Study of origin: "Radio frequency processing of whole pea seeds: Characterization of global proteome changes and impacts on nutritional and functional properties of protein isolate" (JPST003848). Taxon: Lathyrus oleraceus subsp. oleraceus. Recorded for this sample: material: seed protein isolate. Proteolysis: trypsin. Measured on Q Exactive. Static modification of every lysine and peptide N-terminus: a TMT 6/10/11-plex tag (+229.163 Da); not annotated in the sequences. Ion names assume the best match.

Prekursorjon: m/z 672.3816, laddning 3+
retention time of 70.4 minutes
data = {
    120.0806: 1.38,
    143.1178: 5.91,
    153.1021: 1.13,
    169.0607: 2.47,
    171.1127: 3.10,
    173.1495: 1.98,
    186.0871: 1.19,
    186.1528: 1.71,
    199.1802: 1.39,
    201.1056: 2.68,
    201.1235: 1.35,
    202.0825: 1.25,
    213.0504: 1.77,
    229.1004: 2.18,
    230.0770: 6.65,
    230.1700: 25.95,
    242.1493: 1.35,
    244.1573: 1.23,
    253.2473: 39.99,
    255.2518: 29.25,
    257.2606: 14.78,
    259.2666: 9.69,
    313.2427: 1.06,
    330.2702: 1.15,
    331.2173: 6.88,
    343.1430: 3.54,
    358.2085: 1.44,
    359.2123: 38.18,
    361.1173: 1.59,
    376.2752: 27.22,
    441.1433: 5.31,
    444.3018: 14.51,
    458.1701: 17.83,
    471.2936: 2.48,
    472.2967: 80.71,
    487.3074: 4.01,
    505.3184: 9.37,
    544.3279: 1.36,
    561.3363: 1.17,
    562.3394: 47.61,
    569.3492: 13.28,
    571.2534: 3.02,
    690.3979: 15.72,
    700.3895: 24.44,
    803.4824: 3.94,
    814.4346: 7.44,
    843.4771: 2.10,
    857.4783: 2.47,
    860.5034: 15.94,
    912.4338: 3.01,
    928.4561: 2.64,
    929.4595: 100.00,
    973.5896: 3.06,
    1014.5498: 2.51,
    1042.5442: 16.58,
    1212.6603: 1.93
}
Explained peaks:
376.2752: y1 +K
505.3184: y2 +E
562.3394: y3 +G
690.3979: y4 +Q
803.4824: y5 +L
860.5034: y6 +G
973.5896: y7 +I
359.2123: b1 +E
472.2967: b2 +I
569.3492: b3 +P
700.3895: b4 +M
814.4346: b5 +N
929.4595: b6 +D
1042.5442: b7 +L
487.3074: y2-H2O
244.1573: y2-H2O++
544.3279: y3-H2O
843.4771: y6-NH3
912.4338: b6-NH3
331.2173: a1
444.3018: a2
1014.5498: a7
143.1178: internal IG-CO
171.1127: internal IG
186.0871: internal QG
201.1056: internal PM-CO
202.0825: internal ND-CO
229.1004: internal PM
230.0770: internal ND
242.1493: internal LQ
343.1430: internal PMN
361.1173: internal MND
458.1701: internal PMND
571.2534: internal PMNDL
230.1700: whole tag
Best hit: EIPMNDLIGLQGEK (99%)
PTMs: only the fixed ones
Mass error: +2.7 ppm
Matched intensity: 80%
Backbone bonds with an ion: 13 of 13
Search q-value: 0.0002
From protein: Alpha-dioxygenase PIOX (alphaDOX1, Q5GQ66)
Residues: 420-433
Protein's organism: Pisum sativum
Neutral mass: 2014.123 Da
Residues whose order the peaks leave open: none